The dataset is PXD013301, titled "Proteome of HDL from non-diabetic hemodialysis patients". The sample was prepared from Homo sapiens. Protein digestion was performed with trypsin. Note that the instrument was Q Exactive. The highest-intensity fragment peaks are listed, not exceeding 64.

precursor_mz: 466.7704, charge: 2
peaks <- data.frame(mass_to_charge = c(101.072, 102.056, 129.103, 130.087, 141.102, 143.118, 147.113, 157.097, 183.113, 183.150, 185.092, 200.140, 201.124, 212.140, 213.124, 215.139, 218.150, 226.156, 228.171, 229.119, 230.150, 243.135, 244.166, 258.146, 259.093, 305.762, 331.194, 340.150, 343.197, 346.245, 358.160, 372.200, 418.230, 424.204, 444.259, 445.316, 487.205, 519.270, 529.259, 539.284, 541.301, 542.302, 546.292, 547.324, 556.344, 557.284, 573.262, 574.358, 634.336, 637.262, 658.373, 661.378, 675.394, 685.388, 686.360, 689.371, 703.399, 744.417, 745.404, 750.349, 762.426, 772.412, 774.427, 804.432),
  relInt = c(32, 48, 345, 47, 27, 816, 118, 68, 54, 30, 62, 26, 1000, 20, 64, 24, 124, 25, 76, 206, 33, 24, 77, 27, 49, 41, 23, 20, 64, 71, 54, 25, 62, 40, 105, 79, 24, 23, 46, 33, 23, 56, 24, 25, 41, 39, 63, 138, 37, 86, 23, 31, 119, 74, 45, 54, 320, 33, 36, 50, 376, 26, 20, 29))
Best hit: (cam)-LSQRFPK
Assignment confidence: fair, 80%
Observed mass: 931.526 Da
Fragment ions: 101.072 immonium Q | 129.103 y1-H2O | 130.087 y1-NH3 | 143.118 a1 | 147.113 y1 | 226.156 y2-H2O | 230.150 a2 | 244.166 y2 | 258.146 b2 | 372.200 int. SQR | 519.270 int. SQRF | 542.302 b4 | 658.373 y5-NH3 | 661.378 a5 | 675.394 y5 | 689.371 b5 | 744.417 y6-H2O | 745.404 y6-NH3 | 762.426 y6